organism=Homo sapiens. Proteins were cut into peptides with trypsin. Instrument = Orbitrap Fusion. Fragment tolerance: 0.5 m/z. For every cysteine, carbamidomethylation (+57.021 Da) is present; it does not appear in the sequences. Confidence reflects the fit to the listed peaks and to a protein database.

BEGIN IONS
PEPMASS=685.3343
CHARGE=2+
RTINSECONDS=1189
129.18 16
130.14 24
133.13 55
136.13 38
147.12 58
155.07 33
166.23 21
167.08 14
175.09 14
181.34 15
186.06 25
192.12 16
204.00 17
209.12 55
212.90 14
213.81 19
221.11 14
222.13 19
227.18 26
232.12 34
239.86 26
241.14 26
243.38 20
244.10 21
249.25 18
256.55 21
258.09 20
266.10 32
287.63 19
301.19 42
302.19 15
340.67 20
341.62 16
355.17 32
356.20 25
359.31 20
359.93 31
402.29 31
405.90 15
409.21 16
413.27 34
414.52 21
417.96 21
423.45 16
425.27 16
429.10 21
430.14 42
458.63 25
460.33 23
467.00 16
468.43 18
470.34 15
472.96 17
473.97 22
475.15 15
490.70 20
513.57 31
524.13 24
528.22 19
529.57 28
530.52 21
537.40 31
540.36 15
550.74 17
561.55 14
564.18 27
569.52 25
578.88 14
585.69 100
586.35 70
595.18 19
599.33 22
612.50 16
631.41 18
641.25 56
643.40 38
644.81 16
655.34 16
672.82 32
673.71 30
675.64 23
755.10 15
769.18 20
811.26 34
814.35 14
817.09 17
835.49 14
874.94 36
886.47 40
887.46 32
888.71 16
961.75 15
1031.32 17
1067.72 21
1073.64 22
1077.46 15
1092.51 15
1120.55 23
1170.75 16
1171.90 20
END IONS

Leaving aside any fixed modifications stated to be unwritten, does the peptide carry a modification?
None to report.

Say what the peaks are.
129.18 b(2) or y(1)-H2O, 130.14 y(1)-NH3, 147.12 y(1), 402.29 y(4), 537.40 y(10)++, 585.69 y(11)++, 643.40 y(6), 887.46 y(8), 1073.64 y(10), 1170.75 y(11)

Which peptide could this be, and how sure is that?
AGAPGEEDIQGPTK
Estimated probability: 0.98

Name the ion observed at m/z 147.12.
m/z: 147.12 | Ion: y(1) | Description: the last residue (K), charge 1+

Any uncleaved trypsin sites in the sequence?
None were missed.